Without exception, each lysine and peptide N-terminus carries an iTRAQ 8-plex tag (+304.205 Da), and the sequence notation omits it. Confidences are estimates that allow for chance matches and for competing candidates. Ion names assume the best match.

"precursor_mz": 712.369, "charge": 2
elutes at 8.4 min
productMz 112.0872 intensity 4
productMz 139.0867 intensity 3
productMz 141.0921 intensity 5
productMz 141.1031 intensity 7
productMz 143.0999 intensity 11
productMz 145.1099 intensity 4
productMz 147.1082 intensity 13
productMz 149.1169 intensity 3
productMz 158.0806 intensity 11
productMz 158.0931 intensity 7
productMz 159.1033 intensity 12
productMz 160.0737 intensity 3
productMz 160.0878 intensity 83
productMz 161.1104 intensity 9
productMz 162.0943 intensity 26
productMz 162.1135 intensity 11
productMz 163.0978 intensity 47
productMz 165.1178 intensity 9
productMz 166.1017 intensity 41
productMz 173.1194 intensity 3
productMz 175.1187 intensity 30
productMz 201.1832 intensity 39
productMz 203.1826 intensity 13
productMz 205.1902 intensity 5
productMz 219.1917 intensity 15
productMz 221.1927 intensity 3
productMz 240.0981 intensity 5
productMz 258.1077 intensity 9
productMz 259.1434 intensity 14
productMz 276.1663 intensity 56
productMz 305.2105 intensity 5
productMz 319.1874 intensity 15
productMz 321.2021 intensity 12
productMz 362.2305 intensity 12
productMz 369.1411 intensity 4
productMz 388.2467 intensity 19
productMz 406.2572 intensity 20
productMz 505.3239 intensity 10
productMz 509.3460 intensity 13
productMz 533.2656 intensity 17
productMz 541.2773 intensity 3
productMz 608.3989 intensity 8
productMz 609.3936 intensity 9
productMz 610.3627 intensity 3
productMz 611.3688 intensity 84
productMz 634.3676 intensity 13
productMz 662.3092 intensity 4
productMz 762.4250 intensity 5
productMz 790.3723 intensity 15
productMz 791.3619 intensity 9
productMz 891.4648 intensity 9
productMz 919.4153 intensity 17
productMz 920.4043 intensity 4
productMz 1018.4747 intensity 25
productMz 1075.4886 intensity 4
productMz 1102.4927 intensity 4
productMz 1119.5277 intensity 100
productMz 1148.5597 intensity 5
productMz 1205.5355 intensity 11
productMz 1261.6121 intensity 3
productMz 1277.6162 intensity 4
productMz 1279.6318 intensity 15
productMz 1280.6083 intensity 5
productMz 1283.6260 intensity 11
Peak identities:
- 175.1187: y1+ +R
- 276.1663: y2+ +T
- 533.2656: y4+ +QE
- 662.3092: y5+ +E
- 790.3723: y6+ +Q
- 919.4153: y7+ +E
- 1018.4747: y8+ +V
- 406.2572: b1+ +T
- 505.3239: b2+ +V
- 634.3676: b3+ +E
- 762.4250: b4+ +Q
- 891.4648: b5+ +E
- 1148.5597: b7+ +QE
- 158.0931: y1-NH3+
- 259.1434: y2-NH3+
- 112.0872: immonium R-NH3
- 305.2105: intact tag
First choice: TVEQEQETR
Probability correct: 99%
Competing matches: none in contention
Formula: C51[13C]7H98N17[15N]O23
Theoretical neutral mass: 1422.7257 Da
Bond coverage: 7 of 8
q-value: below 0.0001
Protein match: Paralemmin-1 (A0A3Q1GEN4)
Protein positions: 150-158
Neutral mass: 1422.723 Da

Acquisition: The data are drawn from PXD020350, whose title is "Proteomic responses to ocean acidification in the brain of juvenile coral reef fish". This one is from Acanthochromis polyacanthus. Experimental condition: material: whole brain; time: juvenile, 5 weeks old; extract: protein, tryptic peptides, SCX fractionated; mixed channels: control and elevated CO2 (short-term, long-term, inter-generational) for sensitive and tolerant parental phenotypes. Proteins were subjected to digestion with trypsin. Analysis was carried out on Q Exactive HF.